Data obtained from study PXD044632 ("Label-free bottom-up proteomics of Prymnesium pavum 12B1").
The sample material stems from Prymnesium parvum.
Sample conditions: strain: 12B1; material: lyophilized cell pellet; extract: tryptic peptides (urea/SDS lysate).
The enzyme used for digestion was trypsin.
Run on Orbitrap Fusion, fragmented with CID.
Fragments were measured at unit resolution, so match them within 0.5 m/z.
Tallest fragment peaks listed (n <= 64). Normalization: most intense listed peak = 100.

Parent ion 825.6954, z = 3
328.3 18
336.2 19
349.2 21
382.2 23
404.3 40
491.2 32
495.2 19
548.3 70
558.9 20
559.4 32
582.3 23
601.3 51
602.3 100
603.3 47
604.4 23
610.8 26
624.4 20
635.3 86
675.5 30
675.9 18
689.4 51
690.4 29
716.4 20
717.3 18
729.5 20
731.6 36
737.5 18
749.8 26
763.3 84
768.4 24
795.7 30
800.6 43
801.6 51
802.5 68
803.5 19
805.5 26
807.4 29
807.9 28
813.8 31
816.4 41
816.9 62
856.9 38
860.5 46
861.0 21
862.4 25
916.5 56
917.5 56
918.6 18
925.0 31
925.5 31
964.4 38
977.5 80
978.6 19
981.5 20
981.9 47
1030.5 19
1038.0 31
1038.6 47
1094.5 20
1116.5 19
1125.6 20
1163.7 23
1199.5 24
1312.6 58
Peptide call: ILTSSGDM(ox)SC(cam)MLWDVQSGSQEK (confidence 0.60) / ILTSSGDMSC(cam)M(ox)LWDVQSGSQEK (confidence 0.40)
The doubt is over which residue is modified.
Organism: Prymnesium parvum
Identified fragments (first sequence): b3+ (328.3); y7++ (382.2); y3+ (404.3); y4+ (491.2); y5+ (548.3); b6+ (559.4); y10++ (582.3); y6+ (635.3); b13++ (749.8); y7+ (763.3); b14++ (807.4); b15++ (856.9); y8+ (862.4); b17++ (964.4); y9+ (977.5); y9+ iso1 (978.6); b11+ (1199.5); b12+ (1312.6)